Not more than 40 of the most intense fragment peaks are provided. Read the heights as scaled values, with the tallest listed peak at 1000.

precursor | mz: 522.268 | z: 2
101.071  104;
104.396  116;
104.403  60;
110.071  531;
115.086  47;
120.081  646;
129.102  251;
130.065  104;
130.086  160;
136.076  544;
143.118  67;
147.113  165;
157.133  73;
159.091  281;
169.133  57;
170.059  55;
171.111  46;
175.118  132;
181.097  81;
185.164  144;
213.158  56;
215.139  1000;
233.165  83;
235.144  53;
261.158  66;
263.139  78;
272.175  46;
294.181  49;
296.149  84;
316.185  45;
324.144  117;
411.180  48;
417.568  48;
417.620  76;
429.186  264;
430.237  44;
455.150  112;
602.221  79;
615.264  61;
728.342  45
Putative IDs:
#1 YQHWLTPV - 95%
PTMs: none | Chemical formula: C51H70N12O12 | Explained intensity: 51% | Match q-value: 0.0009 | Taxon: Bordetella bronchiseptica
Fragment assignments: 101.071 (Q immonium) | 110.071 (H immonium) | 136.076 (Y immonium) | 159.091 (W immonium) | 215.139 (y2) | 296.149 (internal-HW-28) | 316.185 (y3) | 324.144 (internal-HW) | 411.180 (b3-18) | 429.186 (b3) | 615.264 (b4) | 728.342 (b5)

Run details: The sample was obtained from Bordetella bronchiseptica. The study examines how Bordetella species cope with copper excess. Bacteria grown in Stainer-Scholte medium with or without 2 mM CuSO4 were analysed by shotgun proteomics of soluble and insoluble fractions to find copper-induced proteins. The sample: material: cells; medium: Stainer-Scholte medium. The proteins had been digested by trypsin. Spectra from Q Exactive.